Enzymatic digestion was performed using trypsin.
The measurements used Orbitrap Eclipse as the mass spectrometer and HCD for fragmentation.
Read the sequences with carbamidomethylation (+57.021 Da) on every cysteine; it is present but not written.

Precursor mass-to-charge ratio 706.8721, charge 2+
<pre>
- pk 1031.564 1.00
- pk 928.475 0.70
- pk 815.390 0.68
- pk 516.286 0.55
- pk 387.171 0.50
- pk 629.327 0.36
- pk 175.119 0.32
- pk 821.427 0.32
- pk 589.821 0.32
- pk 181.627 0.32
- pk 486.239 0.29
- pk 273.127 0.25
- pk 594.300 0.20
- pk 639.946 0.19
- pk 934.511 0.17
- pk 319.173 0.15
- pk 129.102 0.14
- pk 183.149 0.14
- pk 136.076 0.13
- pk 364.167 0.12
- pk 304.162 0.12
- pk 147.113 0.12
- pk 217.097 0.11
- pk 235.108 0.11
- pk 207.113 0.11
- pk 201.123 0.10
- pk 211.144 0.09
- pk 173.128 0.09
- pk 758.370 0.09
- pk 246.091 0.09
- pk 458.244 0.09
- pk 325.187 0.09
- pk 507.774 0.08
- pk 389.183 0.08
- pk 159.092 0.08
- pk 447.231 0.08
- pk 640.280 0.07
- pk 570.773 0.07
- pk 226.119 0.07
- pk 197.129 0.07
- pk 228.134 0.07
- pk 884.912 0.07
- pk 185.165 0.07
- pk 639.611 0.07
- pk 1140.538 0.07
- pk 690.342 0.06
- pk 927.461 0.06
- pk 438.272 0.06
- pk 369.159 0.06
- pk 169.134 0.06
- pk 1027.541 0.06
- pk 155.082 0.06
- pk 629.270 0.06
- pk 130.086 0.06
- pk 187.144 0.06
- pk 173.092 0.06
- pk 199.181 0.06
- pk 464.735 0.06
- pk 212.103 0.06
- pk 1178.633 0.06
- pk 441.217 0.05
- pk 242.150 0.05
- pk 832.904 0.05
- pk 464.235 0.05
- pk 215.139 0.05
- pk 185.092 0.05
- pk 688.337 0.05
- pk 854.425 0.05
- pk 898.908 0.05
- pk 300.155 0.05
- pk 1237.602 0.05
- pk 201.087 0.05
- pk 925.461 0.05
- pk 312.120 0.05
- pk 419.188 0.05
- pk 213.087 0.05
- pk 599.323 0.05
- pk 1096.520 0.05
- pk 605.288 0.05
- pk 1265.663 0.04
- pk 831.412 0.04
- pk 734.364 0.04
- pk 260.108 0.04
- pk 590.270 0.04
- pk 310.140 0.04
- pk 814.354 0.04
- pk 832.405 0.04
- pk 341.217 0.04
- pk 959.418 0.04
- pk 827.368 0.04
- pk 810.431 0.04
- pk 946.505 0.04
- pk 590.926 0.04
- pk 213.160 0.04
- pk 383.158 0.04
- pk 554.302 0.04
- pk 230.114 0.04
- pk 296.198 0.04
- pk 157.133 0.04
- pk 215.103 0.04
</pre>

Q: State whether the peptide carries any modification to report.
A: No modification to report.

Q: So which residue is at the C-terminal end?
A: Arginine [R].

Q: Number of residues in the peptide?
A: Peptide length = 12 residues.

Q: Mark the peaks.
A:
y1	175.119
a2	207.113
b2-18	217.097
b2	235.108
y3	319.173
internal PLN	325.187
internal LNL	341.217
b3-18	364.167
internal PLNL	438.272
y4	447.231
y9-17^2	507.774
y9^2	516.286
y10^2	589.821
y5	594.300
y7	821.427
y8	934.511
y9	1031.564
y10	1178.633
y11	1265.663

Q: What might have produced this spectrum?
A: FSFPLNLFQGSR
P(correct): 0.99
Runners-up: n/a

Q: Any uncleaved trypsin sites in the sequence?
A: None were missed.

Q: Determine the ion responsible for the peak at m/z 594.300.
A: m/z 594.300: y5, the last 5 residues (FQGSR), charge 1+.